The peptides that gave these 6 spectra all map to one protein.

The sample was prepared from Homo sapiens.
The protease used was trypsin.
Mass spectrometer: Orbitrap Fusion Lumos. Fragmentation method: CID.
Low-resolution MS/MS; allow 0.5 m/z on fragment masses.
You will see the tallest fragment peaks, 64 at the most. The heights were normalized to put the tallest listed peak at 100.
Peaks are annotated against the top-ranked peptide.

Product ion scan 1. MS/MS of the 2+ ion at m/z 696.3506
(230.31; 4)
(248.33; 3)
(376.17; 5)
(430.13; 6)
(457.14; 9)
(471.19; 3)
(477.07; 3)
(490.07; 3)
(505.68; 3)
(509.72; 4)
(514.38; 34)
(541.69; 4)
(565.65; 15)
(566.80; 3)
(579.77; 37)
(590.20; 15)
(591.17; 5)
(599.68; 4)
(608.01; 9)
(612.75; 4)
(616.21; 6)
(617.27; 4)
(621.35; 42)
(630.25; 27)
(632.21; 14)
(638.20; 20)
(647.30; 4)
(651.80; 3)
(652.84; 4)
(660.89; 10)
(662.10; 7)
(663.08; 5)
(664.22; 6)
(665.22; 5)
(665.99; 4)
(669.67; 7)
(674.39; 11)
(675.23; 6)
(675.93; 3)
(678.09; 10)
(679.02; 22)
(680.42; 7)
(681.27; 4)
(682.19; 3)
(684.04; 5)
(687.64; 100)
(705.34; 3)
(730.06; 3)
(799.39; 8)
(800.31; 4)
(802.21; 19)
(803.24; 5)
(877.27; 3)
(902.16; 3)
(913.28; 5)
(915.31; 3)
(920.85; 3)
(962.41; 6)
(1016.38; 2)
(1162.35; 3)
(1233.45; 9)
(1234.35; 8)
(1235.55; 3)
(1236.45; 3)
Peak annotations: 687.64 precursor-H2O²⁺, 621.35 b9-H2O²⁺, 579.77 b8²⁺, 514.38 b7²⁺, 630.25 b9²⁺, 457.14 b6²⁺, 799.39 b5, 800.31 b5 isotope
Peptide call: [TMT6plex]-LFTAHNNMTN
Certainty: almost certain
Alternative assignments: nothing close

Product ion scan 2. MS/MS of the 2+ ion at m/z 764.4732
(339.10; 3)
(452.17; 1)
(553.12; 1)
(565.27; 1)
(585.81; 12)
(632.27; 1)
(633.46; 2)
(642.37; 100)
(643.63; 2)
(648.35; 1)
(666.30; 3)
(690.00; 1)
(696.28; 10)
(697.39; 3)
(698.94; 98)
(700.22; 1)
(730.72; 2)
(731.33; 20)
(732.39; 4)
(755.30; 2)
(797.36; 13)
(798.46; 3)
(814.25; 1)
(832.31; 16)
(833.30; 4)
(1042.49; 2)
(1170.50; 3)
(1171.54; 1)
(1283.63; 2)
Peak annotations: 731.33 b5, 832.31 b6, 797.36 y7, 696.28 y6, 732.39 b5 isotope, 833.30 b6 isotope, 798.46 y7 isotope, 1170.50 b9, 697.39 y6 isotope, 755.30 precursor-H2O²⁺, 1283.63 b10, 1042.49 b8, 632.27 b4, 1171.54 b9 isotope
Peptide call: [TMT6plex]-GMTLVTPLQLLL
Certainty: almost certain
Alternative assignments: nothing close

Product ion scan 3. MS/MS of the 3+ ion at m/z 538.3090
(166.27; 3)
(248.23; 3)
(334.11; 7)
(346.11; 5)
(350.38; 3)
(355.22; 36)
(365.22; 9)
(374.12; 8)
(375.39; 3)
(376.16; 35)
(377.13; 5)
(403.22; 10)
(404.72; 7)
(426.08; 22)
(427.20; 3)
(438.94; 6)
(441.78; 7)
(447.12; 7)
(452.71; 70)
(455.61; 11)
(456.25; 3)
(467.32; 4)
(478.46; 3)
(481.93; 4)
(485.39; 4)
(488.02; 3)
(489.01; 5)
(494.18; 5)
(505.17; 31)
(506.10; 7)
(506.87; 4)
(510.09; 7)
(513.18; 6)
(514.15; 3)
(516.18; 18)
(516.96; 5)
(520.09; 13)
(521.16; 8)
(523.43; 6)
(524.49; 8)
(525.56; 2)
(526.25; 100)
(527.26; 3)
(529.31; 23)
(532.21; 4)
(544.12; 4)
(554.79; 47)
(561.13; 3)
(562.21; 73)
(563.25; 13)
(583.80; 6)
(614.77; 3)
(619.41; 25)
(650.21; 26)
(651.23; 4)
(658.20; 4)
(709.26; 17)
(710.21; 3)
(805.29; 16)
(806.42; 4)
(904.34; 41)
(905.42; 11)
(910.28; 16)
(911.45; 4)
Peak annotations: 526.25 b7²⁺, 562.21 y3, 452.71 b6²⁺, 554.79 b8²⁺, 904.34 b6, 355.22 y4²⁺, 376.16 y1, 505.17 y2, 619.41 b9²⁺, 709.26 y4, 805.29 b5, 563.25 y3 isotope, 905.42 b6 isotope, 403.22 b5²⁺, 506.10 y2 isotope, 404.72 y5²⁺, 377.13 y1 isotope, 658.20 b4, 806.42 b5 isotope, 710.21 y4 isotope
Peptide call: [TMT6plex]-PSPFFVFGEK[TMT6plex]
Certainty: almost certain
Alternative assignments: nothing close

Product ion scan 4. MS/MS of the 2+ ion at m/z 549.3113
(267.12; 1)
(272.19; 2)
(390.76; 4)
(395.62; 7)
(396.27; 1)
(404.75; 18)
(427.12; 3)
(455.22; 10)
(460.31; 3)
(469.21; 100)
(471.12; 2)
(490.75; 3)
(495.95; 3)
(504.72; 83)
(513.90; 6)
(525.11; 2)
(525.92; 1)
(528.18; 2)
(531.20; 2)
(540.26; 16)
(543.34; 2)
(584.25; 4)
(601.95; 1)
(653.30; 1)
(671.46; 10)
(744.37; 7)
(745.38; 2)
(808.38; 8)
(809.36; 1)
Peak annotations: 469.21 b6²⁺, 504.72 b7²⁺, 404.75 b5²⁺, 540.26 precursor-H2O²⁺, 671.46 b4, 808.38 b5, 584.25 b3, 427.12 y4, 471.12 b2, 809.36 b5 isotope
Peptide call: [TMT6plex]-LQISHEAA
Certainty: almost certain
Alternative assignments: nothing close

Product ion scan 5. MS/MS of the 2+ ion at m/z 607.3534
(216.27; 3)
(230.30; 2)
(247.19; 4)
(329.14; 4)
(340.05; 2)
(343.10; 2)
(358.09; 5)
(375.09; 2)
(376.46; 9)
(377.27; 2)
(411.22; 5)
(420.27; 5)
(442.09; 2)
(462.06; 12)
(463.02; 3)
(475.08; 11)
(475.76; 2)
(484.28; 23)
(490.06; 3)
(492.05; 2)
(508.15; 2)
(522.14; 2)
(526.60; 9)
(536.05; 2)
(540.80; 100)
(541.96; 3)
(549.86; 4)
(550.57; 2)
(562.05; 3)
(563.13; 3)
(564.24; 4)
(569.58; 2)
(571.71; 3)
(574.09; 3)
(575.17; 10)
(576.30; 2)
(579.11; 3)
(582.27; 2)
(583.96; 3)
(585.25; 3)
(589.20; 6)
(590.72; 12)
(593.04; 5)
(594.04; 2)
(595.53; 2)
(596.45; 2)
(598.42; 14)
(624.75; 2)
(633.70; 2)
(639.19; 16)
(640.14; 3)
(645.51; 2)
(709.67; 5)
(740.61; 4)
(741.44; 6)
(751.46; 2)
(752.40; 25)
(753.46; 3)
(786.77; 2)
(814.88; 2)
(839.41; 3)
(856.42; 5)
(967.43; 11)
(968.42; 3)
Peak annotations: 752.40 b5, 639.19 b4, 598.42 precursor-H2O²⁺, 462.06 y4, 967.43 b7, 575.17 y5, 856.42 y8, 640.14 b4 isotope, 753.46 b5 isotope, 968.42 b7 isotope, 839.41 b6, 463.02 y4 isotope, 576.30 y5 isotope, 508.15 b3-H2O, 375.09 y3
Peptide call: [TMT6plex]-QPAIISQLD
Certainty: almost certain
Alternative assignments: nothing close

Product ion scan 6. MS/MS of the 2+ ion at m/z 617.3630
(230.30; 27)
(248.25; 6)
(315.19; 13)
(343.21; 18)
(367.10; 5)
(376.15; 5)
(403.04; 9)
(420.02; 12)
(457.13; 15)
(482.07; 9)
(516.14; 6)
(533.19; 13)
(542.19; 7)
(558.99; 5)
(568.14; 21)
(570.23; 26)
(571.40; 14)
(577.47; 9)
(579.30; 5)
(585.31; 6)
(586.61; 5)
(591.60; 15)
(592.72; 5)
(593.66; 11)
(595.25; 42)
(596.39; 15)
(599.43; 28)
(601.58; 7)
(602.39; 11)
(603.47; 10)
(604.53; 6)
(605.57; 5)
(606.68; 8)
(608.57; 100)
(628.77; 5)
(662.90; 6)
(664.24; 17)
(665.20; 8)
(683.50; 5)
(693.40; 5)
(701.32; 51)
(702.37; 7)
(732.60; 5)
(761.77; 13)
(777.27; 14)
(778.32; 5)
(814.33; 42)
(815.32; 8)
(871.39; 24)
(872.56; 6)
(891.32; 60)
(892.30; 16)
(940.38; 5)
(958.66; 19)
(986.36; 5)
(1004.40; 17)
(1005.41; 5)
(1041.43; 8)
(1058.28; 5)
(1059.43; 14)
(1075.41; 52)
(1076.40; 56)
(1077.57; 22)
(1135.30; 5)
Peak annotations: 608.57 precursor-H2O²⁺, 891.32 y8, 701.32 b4, 814.33 b5, 570.23 b3, 871.39 b6, 343.21 b1, 664.24 y6, 892.30 y8 isotope, 457.13 b2, 777.27 y7, 1059.43 b8, 315.19 a1, 533.19 y5, 420.02 y4, 403.04 y4-NH3, 815.32 b5 isotope, 1041.43 b8-H2O, 665.20 y6 isotope, 542.19 a3, 702.37 b4 isotope, 872.56 b6 isotope, 516.14 y5-NH3, 940.38 b7-H2O, 778.32 y7 isotope
Peptide call: [TMT6plex]-INLMIGSTR
Certainty: almost certain
Alternative assignments: nothing close

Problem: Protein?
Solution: ATP-dependent RNA helicase A (DHX9, Q08211).

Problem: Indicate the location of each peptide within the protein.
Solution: LFTAHNNMTN (738-747), PSPFFVFGEK (1039-1048), GMTLVTPLQLLL (1058-1069), LQISHEAA (1090-1097), QPAIISQLD (1117-1125), INLMIGSTR (1146-1154).

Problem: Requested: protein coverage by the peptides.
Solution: That is 58 of 1270 residues, so 5%.